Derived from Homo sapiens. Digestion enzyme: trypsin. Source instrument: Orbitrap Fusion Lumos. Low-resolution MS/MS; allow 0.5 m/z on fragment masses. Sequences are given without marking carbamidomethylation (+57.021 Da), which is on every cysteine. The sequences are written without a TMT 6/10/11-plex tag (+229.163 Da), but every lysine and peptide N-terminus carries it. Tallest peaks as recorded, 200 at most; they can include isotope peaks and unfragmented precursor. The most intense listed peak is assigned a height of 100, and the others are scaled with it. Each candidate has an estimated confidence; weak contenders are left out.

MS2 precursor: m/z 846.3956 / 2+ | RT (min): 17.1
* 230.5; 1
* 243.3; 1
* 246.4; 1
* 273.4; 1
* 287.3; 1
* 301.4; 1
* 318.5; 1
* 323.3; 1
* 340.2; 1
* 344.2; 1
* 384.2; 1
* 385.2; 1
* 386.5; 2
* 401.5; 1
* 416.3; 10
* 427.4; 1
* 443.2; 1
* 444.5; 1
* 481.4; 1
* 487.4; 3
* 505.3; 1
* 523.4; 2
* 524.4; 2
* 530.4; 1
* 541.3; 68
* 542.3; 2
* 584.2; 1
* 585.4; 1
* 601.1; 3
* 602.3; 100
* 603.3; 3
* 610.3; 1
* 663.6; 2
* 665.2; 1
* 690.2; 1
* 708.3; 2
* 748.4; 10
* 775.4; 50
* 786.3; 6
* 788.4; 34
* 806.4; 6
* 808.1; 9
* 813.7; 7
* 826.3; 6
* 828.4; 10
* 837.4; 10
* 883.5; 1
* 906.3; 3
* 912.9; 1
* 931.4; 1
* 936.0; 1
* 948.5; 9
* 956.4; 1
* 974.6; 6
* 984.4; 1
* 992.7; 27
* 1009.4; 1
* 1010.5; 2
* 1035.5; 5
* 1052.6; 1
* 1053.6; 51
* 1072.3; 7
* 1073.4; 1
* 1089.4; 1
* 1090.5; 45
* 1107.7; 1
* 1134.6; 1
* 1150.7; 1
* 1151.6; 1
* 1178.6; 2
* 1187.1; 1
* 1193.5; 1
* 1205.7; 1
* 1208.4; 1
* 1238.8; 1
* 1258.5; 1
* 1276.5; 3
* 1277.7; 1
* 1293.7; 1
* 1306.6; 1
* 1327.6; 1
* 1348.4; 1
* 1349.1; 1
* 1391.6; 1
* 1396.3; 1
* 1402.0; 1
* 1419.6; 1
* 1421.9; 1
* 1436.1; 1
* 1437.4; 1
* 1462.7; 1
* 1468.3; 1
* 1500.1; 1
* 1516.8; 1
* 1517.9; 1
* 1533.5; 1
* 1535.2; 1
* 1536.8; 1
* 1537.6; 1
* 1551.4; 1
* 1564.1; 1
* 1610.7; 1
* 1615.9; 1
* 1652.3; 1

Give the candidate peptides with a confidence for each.
ADADPSPTS[+79.9663]PPTAR [0.98]

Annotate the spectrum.
602.3 [b4+] | 541.3 [y5+] | 1053.6 [b9-H3PO4+] | 1090.5 [y10+] | 992.7 [y10-H3PO4+] | 416.3 [b2+] | 837.4 [p-H2O++] | 1072.3 [y10-H2O+] | 786.3 [b6+] | 487.4 [b3+] | 906.3 [y8+] | 1276.5 [y12+] | 542.3 [y5+ M+1] | 1178.6 [y12-H3PO4+] | 610.3 [y6-H3PO4+]

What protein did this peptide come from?
Uridine-cytidine kinase-like 1 (UCKL1, Q9NWZ5), residues 8 to 21.

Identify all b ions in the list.
b2, b3, b4 and b6.

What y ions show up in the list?
y5, y8, y10 and y12.

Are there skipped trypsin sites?
Missed sites: 0.